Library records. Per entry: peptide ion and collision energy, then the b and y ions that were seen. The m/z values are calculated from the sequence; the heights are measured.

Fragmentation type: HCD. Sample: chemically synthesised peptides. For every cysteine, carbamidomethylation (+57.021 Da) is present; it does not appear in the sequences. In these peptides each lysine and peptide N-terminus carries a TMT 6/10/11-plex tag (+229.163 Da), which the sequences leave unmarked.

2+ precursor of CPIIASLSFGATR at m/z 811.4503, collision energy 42
BEGIN PEAKS
390.201; 100 "b1"
175.119; 74 "y1"
1232.700; 69 "y12"
600.338; 50 "b3"
909.479; 29 "y9"
713.422; 27 "b4"
1022.563; 27 "y10"
871.491; 24 "b6"
784.459; 23 "b5"
838.442; 16 "y8"
487.254; 15 "b2"
551.294; 13 "y5"
404.225; 11 "y4"
638.326; 11 "y6"
751.410; 11 "y7"
984.575; 11 "b7"
1135.647; 8 "y11"
276.167; 6 "y2"
1071.607; 6 "b8"
347.204; 3 "y3"
END PEAKS

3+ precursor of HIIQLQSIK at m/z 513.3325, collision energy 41
BEGIN PEAKS
367.229; 100 "b1"
480.313; 88 "b2"
376.276; 72 "y1"
593.397; 52 "b3"
576.392; 51 "y3"
721.456; 27 "b4"
489.360; 22 "y2"
361.232; 17 "b4²⁺"
704.450; 15 "y4"
817.534; 6 "y5"
297.202; 5 "b3²⁺"
240.660; 4 "b2²⁺"
834.540; 3 "b5"
184.118; 2 "b1²⁺"
417.774; 2 "b5²⁺"
END PEAKS

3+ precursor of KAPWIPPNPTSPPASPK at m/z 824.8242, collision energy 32
BEGIN PEAKS
709.896; 100 "y12²⁺"
1054.681; 70 "b5"
527.844; 65 "b5²⁺"
825.503; 60 "y6"
413.255; 46 "y6²⁺"
471.302; 30 "b4²⁺"
941.597; 30 "b4"
473.328; 28 "y2"
728.450; 23 "y5"
658.465; 17 "b2"
1110.636; 14 "y9"
681.919; 13 "b8²⁺"
912.535; 12 "y7"
576.371; 11 "b6²⁺"
587.428; 11 "b1"
560.361; 10 "y3"
1418.784; 7 "y12"
555.821; 6 "y9²⁺"
1321.731; 6 "y11"
364.729; 5 "y5²⁺"
631.398; 5 "y4"
1362.830; 4 "b8"
376.276; 3 "y1"
456.771; 3 "y7²⁺"
1013.583; 3 "y8"
1224.679; 3 "y10"
329.736; 2 "b2²⁺"
661.369; 2 "y11²⁺"
780.969; 2 "b10²⁺"
378.263; 1 "b3²⁺"
730.445; 1 "b9²⁺"
755.518; 1 "b3"
1647.962; 1 "b11"
END PEAKS

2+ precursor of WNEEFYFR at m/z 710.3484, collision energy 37
BEGIN PEAKS
788.378; 100 "b4"
935.446; 80 "b5"
175.119; 74 "y1"
632.319; 42 "y4"
659.335; 39 "b3"
1004.447; 37 "y7"
761.362; 32 "y5"
1098.509; 30 "b6"
416.250; 25 "b1"
530.292; 17 "b2"
322.187; 11 "y2"
890.404; 11 "y6"
485.251; 9 "y3"
END PEAKS

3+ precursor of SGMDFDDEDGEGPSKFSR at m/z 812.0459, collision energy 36
BEGIN PEAKS
597.327; 100 "y9²⁺"
620.291; 57 "b4"
997.413; 43 "b7"
504.295; 40 "y7²⁺"
1241.483; 38 "b9"
882.386; 33 "b6"
719.362; 25 "y11²⁺"
776.876; 21 "y12²⁺"
907.923; 19 "y14²⁺"
1007.584; 16 "y7"
1193.648; 16 "y9"
1130.509; 13 "b17²⁺"
175.119; 11 "y1"
505.264; 10 "b3"
654.841; 10 "y10²⁺"
767.360; 10 "b5"
1126.456; 8 "b8"
1427.547; 8 "b11"
317.202; 6 "b1"
374.224; 6 "b2"
475.785; 6 "y6²⁺"
950.562; 6 "y6"
1298.504; 6 "b10"
834.389; 5 "y13²⁺"
965.437; 5 "y15²⁺"
1059.468; 5 "y17²⁺"
1308.675; 5 "y10"
409.219; 3 "y3"
568.817; 3 "y8²⁺"
1013.459; 3 "b15²⁺"
1136.626; 3 "y8"
1437.717; 3 "y11"
1484.568; 3 "b12"
1552.744; 3 "y12"
262.151; 2 "y2"
END PEAKS

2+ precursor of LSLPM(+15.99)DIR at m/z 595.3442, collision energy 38
BEGIN PEAKS
288.203; 100 "y2"
543.370; 20 "b3"
175.119; 12 "y1"
430.286; 11 "b2"
343.254; 8 "b1"
902.485; 4 "b6"
403.230; 1 "y3"
END PEAKS

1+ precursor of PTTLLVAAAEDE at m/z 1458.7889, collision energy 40
BEGIN PEAKS
529.318; 100 "b3"
642.402; 96 "b4"
755.486; 68 "b5"
428.271; 32 "b2"
854.555; 20 "b6"
925.592; 9 "b7"
996.629; 2 "b8"
END PEAKS

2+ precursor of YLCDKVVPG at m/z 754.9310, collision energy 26
BEGIN PEAKS
668.889; 100 "b7²⁺"
619.354; 20 "b6²⁺"
781.375; 7 "b4"
728.487; 5 "y5"
569.820; 3 "b5²⁺"
1336.770; 3 "b7"
173.092; 2 "y2"
393.234; 2 "b1"
1116.628; 2 "y8"
1237.702; 2 "b6"
506.318; 1 "b2"
717.415; 1 "b8²⁺"
1003.544; 1 "y7"
END PEAKS

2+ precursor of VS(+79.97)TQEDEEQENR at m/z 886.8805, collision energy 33
BEGIN PEAKS
804.348; 100 "y6"
289.162; 73 "y2"
329.239; 69 "b1"
546.263; 51 "y4"
675.306; 36 "y5"
1277.524; 32 "y10"
175.119; 31 "y1"
919.375; 31 "y7"
969.413; 28 "b6"
854.386; 27 "b5"
496.237; 22 "b2"
1048.418; 15 "y8"
1176.476; 13 "y9"
1098.455; 12 "b7"
1227.498; 12 "b8"
418.204; 9 "y3"
725.343; 8 "b4"
597.285; 6 "b3"
END PEAKS

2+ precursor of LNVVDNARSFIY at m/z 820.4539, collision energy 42
BEGIN PEAKS
870.447; 100 "y7"
770.461; 72 "b5"
457.297; 68 "b2"
556.366; 64 "b3"
343.254; 41 "b1"
655.434; 40 "b4"
884.504; 35 "b6"
955.541; 19 "b7"
1297.654; 19 "y11"
1084.542; 16 "y9"
985.474; 14 "y8"
756.404; 11 "y6"
685.367; 10 "y5"
1183.611; 10 "y10"
295.165; 7 "y2"
599.841; 6 "b9²⁺"
673.375; 5 "b10²⁺"
182.081; 4 "y1"
729.917; 3 "b11²⁺"
END PEAKS